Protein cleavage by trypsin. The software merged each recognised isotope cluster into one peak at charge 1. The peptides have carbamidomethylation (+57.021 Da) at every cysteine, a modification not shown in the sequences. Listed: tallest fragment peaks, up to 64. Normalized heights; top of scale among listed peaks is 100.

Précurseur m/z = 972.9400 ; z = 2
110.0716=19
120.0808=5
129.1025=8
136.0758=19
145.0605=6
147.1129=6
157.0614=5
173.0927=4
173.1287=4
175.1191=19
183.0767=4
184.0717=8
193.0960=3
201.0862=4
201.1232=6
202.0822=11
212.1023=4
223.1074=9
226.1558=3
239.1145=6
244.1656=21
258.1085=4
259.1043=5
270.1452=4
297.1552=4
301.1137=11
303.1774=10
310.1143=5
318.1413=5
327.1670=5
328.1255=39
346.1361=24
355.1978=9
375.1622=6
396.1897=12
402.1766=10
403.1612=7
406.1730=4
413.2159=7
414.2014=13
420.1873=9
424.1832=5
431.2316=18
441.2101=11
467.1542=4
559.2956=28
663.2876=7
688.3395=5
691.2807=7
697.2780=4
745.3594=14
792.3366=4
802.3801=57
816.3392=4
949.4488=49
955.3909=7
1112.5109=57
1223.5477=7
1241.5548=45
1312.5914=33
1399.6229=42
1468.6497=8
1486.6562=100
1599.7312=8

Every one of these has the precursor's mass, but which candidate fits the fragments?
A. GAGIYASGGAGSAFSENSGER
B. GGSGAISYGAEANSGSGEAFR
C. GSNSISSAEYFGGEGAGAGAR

The answer is GSNSISSAEYFGGEGAGAGAR, option C. Series b and y, matched ions: 3 for A, 3 for B and 17 for C.

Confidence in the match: firm
Peak labels: 1486.6562 y16, 802.3801 y10, 1112.5109 y12, 949.4488 y11, 1241.5548 y13, 1399.6229 y15, 328.1255 b4-H2O, 1312.5914 y14, 559.2956 y7, 346.1361 b4, 175.1191 y1, 136.0758 immonium Y, 431.2316 y5, 745.3594 y9, 301.1137 int(GGEG), 202.0822 int(SN), 441.2101 b5-H2O, 303.1774 y3, 1599.7312 y17, 1468.6497 y16-H2O, 184.0717 int(SN-H2O), 1223.5477 y13-H2O, 201.1232 int(SI), 145.0605 b2, 259.1043 b3, 120.0808 immonium F, 688.3395 y8, 318.1413 a4, 258.1085 int(EGA), 183.0767 int(AE-H2O), 816.3392 b9-NH3, 173.0927 int(AE-CO), 173.1287 int(SI-CO), 201.0862 int(AE)